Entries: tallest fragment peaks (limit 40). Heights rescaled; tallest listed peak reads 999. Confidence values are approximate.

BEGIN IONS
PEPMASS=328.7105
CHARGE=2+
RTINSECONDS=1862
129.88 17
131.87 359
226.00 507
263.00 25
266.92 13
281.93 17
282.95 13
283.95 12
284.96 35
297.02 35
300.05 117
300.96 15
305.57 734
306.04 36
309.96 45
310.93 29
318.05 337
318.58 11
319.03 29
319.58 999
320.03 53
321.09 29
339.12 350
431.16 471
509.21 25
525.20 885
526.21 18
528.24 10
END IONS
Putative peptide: KPGGGLK (prob. 0.55); else GAPGKVK (prob. 0.05); else none of these (prob. 0.40)
Annotation (top candidate):
* 319.58 = precursor-H2O++
* 226.00 = b_2
* 431.16 = y_5
* 300.05 = y_3-NH3

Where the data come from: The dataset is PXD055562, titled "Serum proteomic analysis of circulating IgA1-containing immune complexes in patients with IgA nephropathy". Sample origin: Homo sapiens. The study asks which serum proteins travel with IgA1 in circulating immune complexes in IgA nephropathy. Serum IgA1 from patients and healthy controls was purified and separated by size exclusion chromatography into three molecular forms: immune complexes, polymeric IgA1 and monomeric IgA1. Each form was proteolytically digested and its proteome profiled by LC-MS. Peptides were produced with trypsin as the protease. Fragment spectra were generated by CID and measured on LTQ Orbitrap Velos. Low-resolution MS/MS; allow 0.5 m/z on fragment masses.